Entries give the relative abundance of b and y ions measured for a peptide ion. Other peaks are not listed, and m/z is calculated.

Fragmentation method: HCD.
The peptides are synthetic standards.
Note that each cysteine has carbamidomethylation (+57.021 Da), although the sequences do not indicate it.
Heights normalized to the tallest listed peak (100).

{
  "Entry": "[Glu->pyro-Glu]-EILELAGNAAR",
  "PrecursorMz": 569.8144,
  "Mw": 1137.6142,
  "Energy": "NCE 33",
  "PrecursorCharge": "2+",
  "ms2": {"175.119": [9, "y1"],"225.123": [5, "b2"],"246.156": [5, "y2"],"280.151": [2, "y6^2"],"317.193": [5, "y3"],"336.693": [1, "y7^2"],"338.207": [48, "b3"],"431.236": [7, "y4"],"467.250": [40, "b4"],"488.258": [76, "y5"],"559.295": [100, "y6"],"580.334": [8, "b5"],"672.379": [66, "y7"],"801.421": [23, "y8"],"893.473": [1, "b9"],"914.505": [2, "y9"]}
}

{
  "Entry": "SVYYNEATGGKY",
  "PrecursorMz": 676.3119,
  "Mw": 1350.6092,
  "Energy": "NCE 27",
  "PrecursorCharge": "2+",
  "ms2": {"182.081": [8, "y1"],"187.108": [61, "b2"],"310.176": [7, "y2"],"350.171": [36, "b3"],"367.198": [7, "y3"],"420.198": [1, "y8^2"],"424.219": [22, "y4"],"501.730": [3, "y9^2"],"513.234": [3, "b4"],"525.267": [26, "y5"],"583.262": [45, "y10^2"],"596.304": [27, "y6"],"627.277": [1, "b5"],"632.796": [1, "y11^2"],"725.346": [19, "y7"],"756.320": [3, "b6"],"839.389": [71, "y8"],"985.426": [6, "b9"],"1002.453": [70, "y9"],"1042.448": [1, "b10"],"1165.516": [100, "y10"]}
}

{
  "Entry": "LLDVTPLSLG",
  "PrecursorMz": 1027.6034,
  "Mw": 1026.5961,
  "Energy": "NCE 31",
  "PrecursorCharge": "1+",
  "ms2": {"227.175": [13, "b2"],"276.155": [12, "y3"],"342.202": [38, "b3"],"441.271": [9, "b4"],"486.292": [100, "y5"],"542.318": [16, "b5"],"587.340": [13, "y6"],"639.371": [13, "b6"],"752.455": [6, "b7"]}
}

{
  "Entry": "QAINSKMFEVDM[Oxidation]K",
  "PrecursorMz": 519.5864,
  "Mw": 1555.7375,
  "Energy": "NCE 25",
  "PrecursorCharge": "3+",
  "ms2": {"147.113": [8, "y1"],"200.103": [8, "b2"],"254.625": [3, "y4^2"],"294.148": [52, "y2"],"313.187": [6, "b3"],"392.681": [3, "y6^2"],"409.175": [17, "y3"],"458.201": [8, "y7^2"],"508.244": [55, "y4"],"522.249": [8, "y8^2"],"565.765": [34, "y9^2"],"622.786": [100, "y10^2"],"637.286": [30, "y5"],"679.328": [47, "y11^2"],"714.847": [28, "y12^2"],"784.355": [31, "y6"],"915.395": [16, "y7"]}
}

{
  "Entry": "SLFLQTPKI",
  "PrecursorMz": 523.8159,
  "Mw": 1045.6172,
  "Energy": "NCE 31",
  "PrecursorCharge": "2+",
  "ms2": {"132.102": [3, "y1"],"201.123": [44, "b2"],"260.197": [11, "y2"],"348.192": [16, "b3"],"357.250": [61, "y3"],"423.758": [4, "y7^2"],"458.297": [24, "y4"],"461.276": [2, "b4"],"586.356": [25, "y5"],"699.440": [41, "y6"],"846.508": [100, "y7"]}
}

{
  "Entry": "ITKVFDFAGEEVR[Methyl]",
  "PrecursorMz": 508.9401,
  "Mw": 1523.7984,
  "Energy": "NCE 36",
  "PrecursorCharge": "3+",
  "ms2": {"189.135": [22, "y1"],"215.139": [5, "b2"],"288.203": [34, "y2"],"343.234": [2, "b3"],"352.703": [2, "b6^2"],"417.246": [29, "y3"],"442.302": [7, "b4"],"490.266": [5, "b9^2"],"546.288": [15, "y4"],"589.371": [4, "b5"],"603.310": [100, "y5"],"619.309": [2, "b11^2"],"674.347": [31, "y6"],"704.398": [13, "b6"],"821.415": [7, "y7"],"851.466": [4, "b7"],"936.442": [5, "y8"],"1083.510": [9, "y9"],"1182.579": [6, "y10"]}
}

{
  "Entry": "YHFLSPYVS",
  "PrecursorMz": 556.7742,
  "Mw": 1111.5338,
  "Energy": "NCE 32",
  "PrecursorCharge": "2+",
  "ms2": {"106.050": [9, "y1"],"205.118": [36, "y2"],"301.130": [57, "b2"],"373.187": [31, "b6^2"],"448.198": [65, "b3"],"561.282": [22, "b4"],"648.314": [96, "b5"],"745.367": [31, "b6"],"908.430": [100, "b7"]}
}